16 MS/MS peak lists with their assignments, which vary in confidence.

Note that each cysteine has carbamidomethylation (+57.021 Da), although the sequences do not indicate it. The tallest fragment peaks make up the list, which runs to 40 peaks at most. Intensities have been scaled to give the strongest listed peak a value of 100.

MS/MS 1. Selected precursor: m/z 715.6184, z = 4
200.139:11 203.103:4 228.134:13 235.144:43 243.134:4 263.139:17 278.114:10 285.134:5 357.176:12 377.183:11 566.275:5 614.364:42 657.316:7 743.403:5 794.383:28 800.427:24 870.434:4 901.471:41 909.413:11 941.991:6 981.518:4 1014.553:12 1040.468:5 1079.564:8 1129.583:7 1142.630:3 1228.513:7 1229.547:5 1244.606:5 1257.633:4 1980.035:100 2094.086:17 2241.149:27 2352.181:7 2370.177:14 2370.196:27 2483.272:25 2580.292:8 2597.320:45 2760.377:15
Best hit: VYNLEFNPPKVEGKDDITGEPLTQR
Conf.: confident
Next best: n/a
Modified residues: none
Chemical formula: C127H199N33O42
Calculated mass: 2858.4450 Da
Mass error: -0.2 ppm
Taxon: Nematostella vectensis
Precursor neutral mass: 2858.444 Da
Assigned peaks:
| m/z | ion |
|---|---|
| 200.139 | internal-NL-CO |
| 228.134 | internal-NL |
| 235.144 | a2+ |
| 243.134 | internal-LE |
| 263.139 | b2+ |
| 278.114 | internal-YN |
| 357.176 | internal-NLE |
| 377.183 | b3+ |
| 614.364 | y5+ |
| 743.403 | y6+ |
| 800.427 | y7+ |
| 901.471 | y8+ |
| 941.991 | y17++ |
| 981.518 | y18-H2O++ |
| 1014.553 | y9+ |
| 1129.583 | y10+ |
| 1244.606 | y11+ |
| 1980.035 | y18+ |
| 2094.086 | y19+ |
| 2241.149 | y20+ |
| 2352.181 | y21-H2O+ |
| 2370.196 | y21+ |
| 2483.272 | y22+ |
| 2580.292 | y23-NH3+ |
| 2597.320 | y23+ |
| 2760.377 | y24+ |

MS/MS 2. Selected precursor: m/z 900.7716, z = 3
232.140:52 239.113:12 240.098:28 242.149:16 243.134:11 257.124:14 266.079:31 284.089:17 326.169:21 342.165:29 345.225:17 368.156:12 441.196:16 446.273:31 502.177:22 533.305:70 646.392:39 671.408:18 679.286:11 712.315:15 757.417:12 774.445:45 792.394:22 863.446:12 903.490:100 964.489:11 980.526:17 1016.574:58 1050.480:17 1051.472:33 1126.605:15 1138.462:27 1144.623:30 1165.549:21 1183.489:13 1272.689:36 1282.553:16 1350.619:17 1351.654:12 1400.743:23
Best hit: EGAEDPLDDTGTVQQQLEQLSTIGR
Conf.: confident
Next best: n/a
Modified residues: none
Chemical formula: C111H182N32O46
Calculated mass: 2699.2886 Da
Mass error: +1.6 ppm
Taxon: Nematostella vectensis
Precursor neutral mass: 2699.293 Da
Assigned peaks:
| m/z | ion |
|---|---|
| 232.140 | y2+ |
| 240.098 | b3-H2O+ |
| 242.149 | internal-QL |
| 243.134 | internal-LE |
| 257.124 | internal-QQ |
| 326.169 | internal-DPL |
| 345.225 | y3+ |
| 441.196 | internal-DPLD |
| 446.273 | y4+ |
| 502.177 | b5+ |
| 533.305 | y5+ |
| 646.392 | y6+ |
| 712.315 | b7+ |
| 757.417 | y7-NH3+ |
| 774.445 | y7+ |
| 903.490 | y8+ |
| 1016.574 | y9+ |
| 1144.623 | y10+ |
| 1272.689 | y11+ |
| 1282.553 | b13-H2O+ |
| 1400.743 | y12+ |

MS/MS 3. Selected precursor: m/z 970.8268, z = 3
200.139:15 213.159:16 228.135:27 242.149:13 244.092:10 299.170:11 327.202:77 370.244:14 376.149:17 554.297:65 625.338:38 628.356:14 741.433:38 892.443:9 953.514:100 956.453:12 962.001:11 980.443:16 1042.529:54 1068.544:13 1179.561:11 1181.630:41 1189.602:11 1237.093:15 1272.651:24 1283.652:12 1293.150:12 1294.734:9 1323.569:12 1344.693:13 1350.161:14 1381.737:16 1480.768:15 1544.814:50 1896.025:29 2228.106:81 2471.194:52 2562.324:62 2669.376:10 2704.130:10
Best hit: VINLNEGSPYETLHAYISNAVAPYFK
Conf.: fairly confident
Next best: n/a
Modified residues: none
Chemical formula: C135H200N32O40
Calculated mass: 2909.4600 Da
Mass error: -0.5 ppm
Taxon: Nematostella vectensis
Precursor neutral mass: 2909.459 Da
Assigned peaks:
| m/z | ion |
|---|---|
| 200.139 | internal-IN-CO |
| 213.159 | b2+ |
| 228.135 | internal-IN |
| 242.149 | internal-AVA |
| 244.092 | internal-NE |
| 327.202 | b3+ |
| 554.297 | y4+ |
| 625.338 | y5+ |
| 1042.529 | y18++ |
| 1272.651 | y11+ |
| 1283.652 | y23-H2O++ |
| 1480.768 | y13+ |
| 2228.106 | y20+ |
| 2471.194 | y22+ |

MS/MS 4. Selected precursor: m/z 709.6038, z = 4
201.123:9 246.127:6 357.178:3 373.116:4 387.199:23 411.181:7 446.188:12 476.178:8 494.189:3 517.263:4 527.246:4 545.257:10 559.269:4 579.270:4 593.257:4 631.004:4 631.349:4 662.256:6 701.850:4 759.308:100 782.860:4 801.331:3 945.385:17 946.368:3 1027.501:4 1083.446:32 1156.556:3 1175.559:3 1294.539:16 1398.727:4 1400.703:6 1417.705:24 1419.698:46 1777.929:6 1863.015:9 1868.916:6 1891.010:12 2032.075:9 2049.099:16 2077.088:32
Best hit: CLHSVGKPLKEGEKDVLWPCDPDR
Conf.: fairly confident
Next best: n/a
Modified residues: only the fixed ones
Chemical formula: C123H195N35O38S2
Calculated mass: 2834.3844 Da
Mass error: +0.6 ppm
Taxon: Nematostella vectensis
Precursor neutral mass: 2834.386 Da
Assigned peaks:
| m/z | ion |
|---|---|
| 246.127 | a2+ |
| 373.116 | internal-PCD |
| 387.199 | y3+ |
| 411.181 | b3+ |
| 579.270 | y9++ |
| 631.004 | b17+++ |
| 662.256 | y5+ |
| 759.308 | y6+ |
| 945.385 | y7+ |
| 1027.501 | y17++ |
| 1417.705 | b13-H2O+ |
| 1777.929 | b16+ |
| 1863.015 | a17+ |
| 1891.010 | b17+ |
| 2049.099 | a18+ |
| 2077.088 | b18+ |

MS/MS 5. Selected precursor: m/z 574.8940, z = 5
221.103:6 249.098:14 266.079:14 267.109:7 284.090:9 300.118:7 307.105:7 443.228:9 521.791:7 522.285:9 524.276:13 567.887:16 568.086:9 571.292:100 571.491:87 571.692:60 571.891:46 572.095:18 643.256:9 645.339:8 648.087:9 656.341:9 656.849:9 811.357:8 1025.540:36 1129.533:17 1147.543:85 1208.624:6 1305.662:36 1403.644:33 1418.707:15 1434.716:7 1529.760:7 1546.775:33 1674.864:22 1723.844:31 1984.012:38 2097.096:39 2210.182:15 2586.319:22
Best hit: EHQEHLIATHKQEIEHHEEAIRR
Conf.: fairly confident
Next best: n/a
Modified residues: none
Chemical formula: C122H192N42O39
Calculated mass: 2869.4332 Da
Mass error: +0.2 ppm
Taxon: Nematostella vectensis
Precursor neutral mass: 2869.434 Da
Assigned peaks:
| m/z | ion |
|---|---|
| 249.098 | b2-H2O+ |
| 267.109 | b2+ |
| 524.276 | y8++ |
| 571.292 | precursor-H2O^5 |
| 571.491 | precursor-NH3^5 |
| 571.692 | precursor-NH3^5 13C |
| 571.891 | precursor-NH3^5 13C2 |
| 572.095 | precursor-NH3^5 13C3 |
| 643.256 | b5-H2O+ |
| 645.339 | y10++ |
| 1418.707 | y11+ |
| 1434.716 | b12-H2O+ |
| 1529.760 | y12-NH3+ |
| 1546.775 | y12+ |
| 1674.864 | y13+ |
| 1984.012 | y16+ |
| 2097.096 | y17+ |
| 2210.182 | y18+ |
| 2586.319 | y21-H2O+ |

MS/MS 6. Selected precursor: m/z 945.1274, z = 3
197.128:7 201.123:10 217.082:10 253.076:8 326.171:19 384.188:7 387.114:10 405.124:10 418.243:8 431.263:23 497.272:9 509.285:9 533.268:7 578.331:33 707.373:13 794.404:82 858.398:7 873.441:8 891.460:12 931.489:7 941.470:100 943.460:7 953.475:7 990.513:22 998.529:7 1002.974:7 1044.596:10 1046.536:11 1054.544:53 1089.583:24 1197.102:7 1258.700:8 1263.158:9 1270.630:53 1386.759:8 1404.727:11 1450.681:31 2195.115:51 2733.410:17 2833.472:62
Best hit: LSISNLDFGVSDSDISELFSEFGQVK
Conf.: fairly confident
Next best: n/a
Modified residues: none
Chemical formula: C126H193N29O45
Calculated mass: 2832.3705 Da
Mass error: -3.6 ppm
Taxon: Nematostella vectensis
Precursor neutral mass: 2832.360 Da
Assigned peaks:
| m/z | ion |
|---|---|
| 201.123 | b2+ |
| 217.082 | internal-SE |
| 405.124 | internal-SDSD |
| 431.263 | y4+ |
| 497.272 | b5-H2O+ |
| 578.331 | y5+ |
| 707.373 | y6+ |
| 794.404 | y7+ |
| 873.441 | b8-NH3+ |
| 941.470 | y8+ |
| 1046.536 | b10+ |
| 1054.544 | y9+ |
| 1270.630 | y11+ |
| 1450.681 | b14+ |

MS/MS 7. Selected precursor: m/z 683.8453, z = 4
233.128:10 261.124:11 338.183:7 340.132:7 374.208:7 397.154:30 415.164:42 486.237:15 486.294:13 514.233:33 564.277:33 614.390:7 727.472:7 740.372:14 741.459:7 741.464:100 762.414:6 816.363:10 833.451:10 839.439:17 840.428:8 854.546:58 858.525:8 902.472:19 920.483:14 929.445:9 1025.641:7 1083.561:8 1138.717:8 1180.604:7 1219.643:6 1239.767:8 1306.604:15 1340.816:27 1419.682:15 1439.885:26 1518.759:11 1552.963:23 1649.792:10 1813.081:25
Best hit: VVAHFADVPFMVLYDVLHDPEYR
Conf.: fairly confident
Next best: n/a
Modified residues: none
Chemical formula: C129H186N30O34S
Calculated mass: 2731.3468 Da
Mass error: +1.9 ppm
Taxon: Nematostella vectensis
Precursor neutral mass: 2731.352 Da
Assigned peaks:
| m/z | ion |
|---|---|
| 338.183 | y2+ |
| 564.277 | y4+ |
| 740.372 | b7+ |
| 816.363 | y6+ |
| 839.439 | b8+ |
| 929.445 | y7+ |
| 1083.561 | b10+ |
| 1306.604 | y10+ |
| 1419.682 | y11+ |
| 1518.759 | y12+ |
| 1649.792 | y13+ |

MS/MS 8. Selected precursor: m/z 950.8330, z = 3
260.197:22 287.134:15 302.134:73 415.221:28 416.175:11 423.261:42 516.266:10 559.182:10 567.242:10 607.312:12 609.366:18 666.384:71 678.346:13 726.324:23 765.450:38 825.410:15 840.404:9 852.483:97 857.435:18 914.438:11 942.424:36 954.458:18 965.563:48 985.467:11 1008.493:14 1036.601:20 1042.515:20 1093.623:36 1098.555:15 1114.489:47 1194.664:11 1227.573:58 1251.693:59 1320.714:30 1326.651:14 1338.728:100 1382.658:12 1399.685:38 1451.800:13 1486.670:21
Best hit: SDVITNNLNASAQAISGTGALSVGSVYLK
Conf.: confident
Next best: n/a
Modified residues: none
Chemical formula: C122H204N34O44
Calculated mass: 2849.4771 Da
Mass error: +0.0 ppm
Taxon: Nematostella vectensis
Precursor neutral mass: 2849.477 Da
Assigned peaks:
| m/z | ion |
|---|---|
| 260.197 | y2+ |
| 287.134 | internal-SAQ |
| 302.134 | b3+ |
| 415.221 | b4+ |
| 423.261 | y3+ |
| 516.266 | b5+ |
| 609.366 | y5+ |
| 666.384 | y6+ |
| 765.450 | y7+ |
| 840.404 | b8-NH3+ |
| 852.483 | y8+ |
| 857.435 | b8+ |
| 954.458 | b9-NH3+ |
| 965.563 | y9+ |
| 1036.601 | y10+ |
| 1042.515 | b10+ |
| 1093.623 | y11+ |
| 1194.664 | y12+ |
| 1251.693 | y13+ |
| 1320.714 | y14-H2O+ |
| 1338.728 | y14+ |
| 1382.658 | b14-NH3+ |
| 1399.685 | b14+ |
| 1451.800 | y15+ |

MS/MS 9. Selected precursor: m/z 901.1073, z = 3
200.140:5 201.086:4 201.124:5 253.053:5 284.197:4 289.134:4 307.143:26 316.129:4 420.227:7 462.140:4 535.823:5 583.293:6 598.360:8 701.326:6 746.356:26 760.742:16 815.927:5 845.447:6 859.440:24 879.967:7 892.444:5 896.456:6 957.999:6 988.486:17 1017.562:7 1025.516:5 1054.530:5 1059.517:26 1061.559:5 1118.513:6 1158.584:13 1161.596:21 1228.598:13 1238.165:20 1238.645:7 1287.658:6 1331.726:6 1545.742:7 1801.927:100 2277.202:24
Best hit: FKEFGLSNYAAWEVAEIYYLCK
Conf.: fairly confident
Next best: n/a
Modified residues: only the fixed ones
Chemical formula: C129H181N27O35S
Calculated mass: 2700.2934 Da
Mass error: +2.5 ppm
Taxon: Nematostella vectensis
Precursor neutral mass: 2700.300 Da
Assigned peaks:
| m/z | ion |
|---|---|
| 289.134 | y2-H2O+ |
| 307.143 | y2+ |
| 420.227 | y3+ |
| 583.293 | y4+ |
| 746.356 | y5+ |
| 859.440 | y6+ |
| 988.486 | y7+ |
| 1059.517 | y8+ |
| 1158.584 | y9+ |
| 1228.598 | b11+ |

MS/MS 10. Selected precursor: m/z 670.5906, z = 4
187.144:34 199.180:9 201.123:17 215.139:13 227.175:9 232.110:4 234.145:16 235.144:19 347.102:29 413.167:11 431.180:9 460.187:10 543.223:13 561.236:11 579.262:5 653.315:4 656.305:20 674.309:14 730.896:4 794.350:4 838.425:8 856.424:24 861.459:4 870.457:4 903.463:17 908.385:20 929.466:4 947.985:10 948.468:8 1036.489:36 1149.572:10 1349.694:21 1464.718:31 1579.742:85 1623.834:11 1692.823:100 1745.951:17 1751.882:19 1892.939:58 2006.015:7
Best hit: TICGEILSLLDDSLIKNSQSEESK
Conf.: confident
Next best: n/a
Modified residues: only the fixed ones
Chemical formula: C112H191N29O44S
Calculated mass: 2678.3320 Da
Mass error: +0.5 ppm
Taxon: Nematostella vectensis
Precursor neutral mass: 2678.333 Da
Assigned peaks:
| m/z | ion |
|---|---|
| 187.144 | a2+ |
| 199.180 | internal-IL-CO |
| 201.123 | internal-LS |
| 215.139 | b2+ |
| 227.175 | internal-IL |
| 234.145 | y2+ |
| 347.102 | internal-CGE |
| 431.180 | internal-LDDS |
| 460.187 | internal-ICGE |
| 543.223 | b5-H2O+ |
| 561.236 | b5+ |
| 579.262 | y5+ |
| 656.305 | b6-H2O+ |
| 674.309 | b6+ |
| 794.350 | y7+ |
| 856.424 | b8-H2O+ |
| 903.463 | y16++ |
| 908.385 | y8+ |
| 1036.489 | y9+ |
| 1149.572 | y10+ |
| 1349.694 | y12+ |
| 1464.718 | y13+ |
| 1579.742 | y14+ |
| 1692.823 | y15+ |
| 1892.939 | y17+ |
| 2006.015 | y18+ |

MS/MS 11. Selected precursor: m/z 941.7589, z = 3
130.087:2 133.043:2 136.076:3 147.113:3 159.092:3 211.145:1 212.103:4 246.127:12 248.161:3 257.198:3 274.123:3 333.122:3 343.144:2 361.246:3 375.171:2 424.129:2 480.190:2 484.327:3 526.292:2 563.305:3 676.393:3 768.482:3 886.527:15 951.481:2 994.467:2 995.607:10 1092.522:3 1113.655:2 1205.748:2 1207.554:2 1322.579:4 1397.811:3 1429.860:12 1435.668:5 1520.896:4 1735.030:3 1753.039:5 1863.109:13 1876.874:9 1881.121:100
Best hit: CITSNGWQPNMVLDDGGDATHLMYK
Conf.: fairly confident
Next best: n/a
Modified residues: only the fixed ones
Chemical formula: C120H183N33O40S3
Calculated mass: 2822.2462 Da
Mass error: +3.1 ppm
Taxon: Nematostella vectensis
Precursor neutral mass: 2822.255 Da
Assigned peaks:
| m/z | ion |
|---|---|
| 130.087 | y1-NH3+ |
| 133.043 | a1+ |
| 136.076 | imm. Y |
| 147.113 | y1+ |
| 159.092 | imm. W |
| 246.127 | a2+ |
| 274.123 | b2+ |
| 343.144 | internal-PNM |
| 375.171 | b3+ |
| 994.467 | y18-NH3++ |
| 1092.522 | y10+ |
| 1207.554 | y11+ |
| 1322.579 | y12+ |
| 1435.668 | y13+ |
| 1876.874 | y17+ |

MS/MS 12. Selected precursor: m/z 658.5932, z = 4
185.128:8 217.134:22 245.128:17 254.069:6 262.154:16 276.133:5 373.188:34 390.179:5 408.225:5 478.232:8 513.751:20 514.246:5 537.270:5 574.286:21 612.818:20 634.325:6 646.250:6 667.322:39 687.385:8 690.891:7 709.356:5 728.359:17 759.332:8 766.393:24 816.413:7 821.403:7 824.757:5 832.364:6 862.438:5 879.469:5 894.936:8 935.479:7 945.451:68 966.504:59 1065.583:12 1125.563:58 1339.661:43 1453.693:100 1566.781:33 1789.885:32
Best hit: NCHPHLPVAVVDNLVSLVFNQMK
Conf.: confident
Next best: n/a
Modified residues: only the fixed ones
Chemical formula: C117H187N33O32S2
Calculated mass: 2630.3461 Da
Mass error: -0.9 ppm
Taxon: Nematostella vectensis
Precursor neutral mass: 2630.344 Da
Assigned peaks:
| m/z | ion |
|---|---|
| 390.179 | internal-FNQ |
| 478.232 | b8++ |
| 513.751 | b9++ |
| 612.818 | b11++ |
| 646.250 | b5+ |
| 667.322 | y5+ |
| 759.332 | b6+ |
| 766.393 | y6+ |
| 862.438 | y7-NH3+ |
| 879.469 | y7+ |
| 966.504 | y8+ |
| 1065.583 | y9+ |
| 1125.563 | b10+ |
| 1339.661 | b12+ |
| 1453.693 | b13+ |
| 1566.781 | b14+ |

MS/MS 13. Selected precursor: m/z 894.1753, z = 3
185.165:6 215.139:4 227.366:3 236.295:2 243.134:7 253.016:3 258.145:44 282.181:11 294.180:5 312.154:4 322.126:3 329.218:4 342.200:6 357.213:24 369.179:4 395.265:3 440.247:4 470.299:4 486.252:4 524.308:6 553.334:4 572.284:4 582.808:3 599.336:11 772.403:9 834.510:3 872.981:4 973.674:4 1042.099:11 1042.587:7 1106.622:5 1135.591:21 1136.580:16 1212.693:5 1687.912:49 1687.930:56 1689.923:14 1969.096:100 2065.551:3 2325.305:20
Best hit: SGIVIEIPAIPVDKLPTTWAWVFK
Conf.: fairly confident
Next best: n/a
Modified residues: none
Chemical formula: C131H202N28O32
Calculated mass: 2679.5040 Da
Mass error: +0.0 ppm
Precursor neutral mass: 2679.504 Da
Assigned peaks:
| m/z | ion |
|---|---|
| 215.139 | internal-IE-CO |
| 243.134 | internal-IE |
| 258.145 | b3+ |
| 282.181 | internal-IPA |
| 294.180 | y2+ |
| 312.154 | internal-PVD |
| 329.218 | a4+ |
| 342.200 | internal-VIE |
| 357.213 | b4+ |
| 395.265 | internal-IPAI |
| 440.247 | internal-PVDK |
| 470.299 | b5+ |
| 553.334 | internal-PVDKL |
| 599.336 | b6+ |
| 1042.587 | b20-H2O++ |
| 1135.591 | y9+ |
| 1687.912 | y14+ |
| 1969.096 | y17+ |

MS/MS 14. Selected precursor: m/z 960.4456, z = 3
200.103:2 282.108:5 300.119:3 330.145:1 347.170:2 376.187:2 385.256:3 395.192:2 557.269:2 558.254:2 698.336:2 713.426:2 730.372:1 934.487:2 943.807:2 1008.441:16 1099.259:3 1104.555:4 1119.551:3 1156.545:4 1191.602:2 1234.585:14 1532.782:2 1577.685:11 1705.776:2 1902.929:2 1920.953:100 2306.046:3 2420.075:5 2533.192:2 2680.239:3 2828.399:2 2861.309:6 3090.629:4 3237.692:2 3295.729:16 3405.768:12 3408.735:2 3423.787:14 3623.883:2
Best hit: QAFLDWQDAVKPEDEVPTCWSETK
Conf.: fairly confident
Next best: n/a
Modified residues: only the fixed ones
Chemical formula: C128H187N31O43S
Calculated mass: 2878.3120 Da
Mass error: +1.0 ppm
Taxon: Nematostella vectensis
Precursor neutral mass: 2878.315 Da
Assigned peaks:
| m/z | ion |
|---|---|
| 200.103 | b2+ |
| 330.145 | b3-NH3+ |
| 347.170 | b3+ |
| 557.269 | b5-H2O+ |
| 558.254 | b5-NH3+ |
| 1008.441 | y8+ |
| 1156.545 | b10-H2O+ |
| 1577.685 | y13+ |
| 1705.776 | y14+ |
| 2420.075 | y20+ |
| 2533.192 | y21+ |
| 2680.239 | y22+ |

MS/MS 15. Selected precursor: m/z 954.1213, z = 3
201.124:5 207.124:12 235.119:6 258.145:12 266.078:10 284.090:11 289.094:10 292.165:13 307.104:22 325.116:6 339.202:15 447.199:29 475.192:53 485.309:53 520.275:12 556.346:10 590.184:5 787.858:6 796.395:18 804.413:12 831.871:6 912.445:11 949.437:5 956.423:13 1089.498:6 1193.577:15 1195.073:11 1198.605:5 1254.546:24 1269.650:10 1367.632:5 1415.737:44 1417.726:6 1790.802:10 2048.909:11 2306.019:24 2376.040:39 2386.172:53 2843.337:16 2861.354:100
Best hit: [Gln->pyro-Glu]-QEPHPPAVNDADLSHAQEQQEAPLQK
Conf.: fairly confident
Next best: n/a
Modified residues: cyclisation to pyroglutamate on the N-terminus
Chemical formula: C122H186N36O44
Calculated mass: 2859.3424 Da
Mass error: -0.1 ppm
Taxon: Nematostella vectensis
Precursor neutral mass: 2859.342 Da
Assigned peaks:
| m/z | ion |
|---|---|
| 201.124 | internal-LS |
| 207.124 | internal-PH-CO |
| 235.119 | internal-PH |
| 258.145 | y2-NH3+ |
| 339.202 | internal-PLQ |
| 447.199 | a4+ |
| 475.192 | b4+ |
| 485.309 | y4+ |
| 556.346 | y5+ |
| 787.858 | b15-NH3++ |
| 831.871 | b16++ |
| 1193.577 | y22++ |
| 1198.605 | y10+ |
| 1254.546 | b12+ |
| 1269.650 | y11+ |
| 1367.632 | b13+ |
| 1790.802 | b17+ |
| 2376.040 | b22+ |
| 2386.172 | y22+ |

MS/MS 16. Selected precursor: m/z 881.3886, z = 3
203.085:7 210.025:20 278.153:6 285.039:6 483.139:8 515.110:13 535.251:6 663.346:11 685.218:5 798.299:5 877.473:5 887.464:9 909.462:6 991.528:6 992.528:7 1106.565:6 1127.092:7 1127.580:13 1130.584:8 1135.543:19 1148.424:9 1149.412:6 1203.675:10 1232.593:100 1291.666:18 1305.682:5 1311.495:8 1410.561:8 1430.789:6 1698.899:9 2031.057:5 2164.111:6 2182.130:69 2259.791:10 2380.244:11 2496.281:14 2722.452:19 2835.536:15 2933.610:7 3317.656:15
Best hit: SCDVHEDFSAYVPPEWDSGLGFK
Conf.: tentative
Next best: n/a
Precursor neutral mass: 2641.144 Da
Assigned peaks:
| m/z | ion |
|---|---|
| 1135.543 | y10+ |
| 1148.424 | b10+ |
| 1232.593 | y11+ |
| 1311.495 | b11+ |
| 1410.561 | b12+ |

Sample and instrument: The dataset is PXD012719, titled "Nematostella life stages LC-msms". The sample was prepared from Nematostella vectensis. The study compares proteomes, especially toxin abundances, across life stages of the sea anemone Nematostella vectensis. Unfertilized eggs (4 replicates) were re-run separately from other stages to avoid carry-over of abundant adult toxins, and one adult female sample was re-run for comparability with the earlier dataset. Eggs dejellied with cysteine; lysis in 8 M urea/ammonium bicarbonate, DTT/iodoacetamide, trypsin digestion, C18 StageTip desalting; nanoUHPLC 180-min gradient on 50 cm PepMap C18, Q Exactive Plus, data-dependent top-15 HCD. Proteins were subjected to digestion with trypsin. Fragment peaks have been charge-reduced to 1+ wherever their charge could be determined.